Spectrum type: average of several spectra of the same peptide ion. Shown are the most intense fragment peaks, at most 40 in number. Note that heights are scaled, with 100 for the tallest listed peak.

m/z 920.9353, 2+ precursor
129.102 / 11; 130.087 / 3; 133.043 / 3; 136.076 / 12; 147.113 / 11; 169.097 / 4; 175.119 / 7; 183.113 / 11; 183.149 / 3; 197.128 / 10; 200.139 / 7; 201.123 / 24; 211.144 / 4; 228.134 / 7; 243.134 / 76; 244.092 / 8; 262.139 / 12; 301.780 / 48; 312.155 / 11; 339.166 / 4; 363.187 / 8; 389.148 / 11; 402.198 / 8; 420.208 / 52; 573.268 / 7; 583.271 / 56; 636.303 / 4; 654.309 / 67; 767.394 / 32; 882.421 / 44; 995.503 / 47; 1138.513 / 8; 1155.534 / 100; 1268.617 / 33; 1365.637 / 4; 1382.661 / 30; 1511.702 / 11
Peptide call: VETENLC[+57.0215]LDIAYGTDK
P(correct): 95%
Mods: carbamidomethylation on C7; Share of listed intensity explained: 78%; From protein: Lipopolysaccharide glucosyltransferase WaaO (waaO, P27128); Protein's organism: Escherichia coli
Fragment ions: 1155.53 = y10, 654.31 = y6, 583.27 = y5, 420.21 = y4, 995.50 = y9, 882.42 = y8, 1268.62 = y11, 767.39 = y7, 1382.66 = y12, 201.12 = a2, 136.08 = imm Y, 262.14 = y2, 312.16 = b3-H2O, 147.11 = y1, 389.15 = C[+57.0215]LD internal, 1511.70 = y13, 129.10 = y1-H2O, 363.19 = y3, 402.20 = y4-H2O, 244.09 = EN internal, 1138.51 = y10-NH3, 200.14 = NL-CO internal, 228.13 = NL internal, 1365.64 = y12-NH3, 636.30 = y6-H2O, 133.04 = imm C(cam), 130.09 = y1-NH3

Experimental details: Taxon: Escherichia coli. Precursors were fragmented using HCD.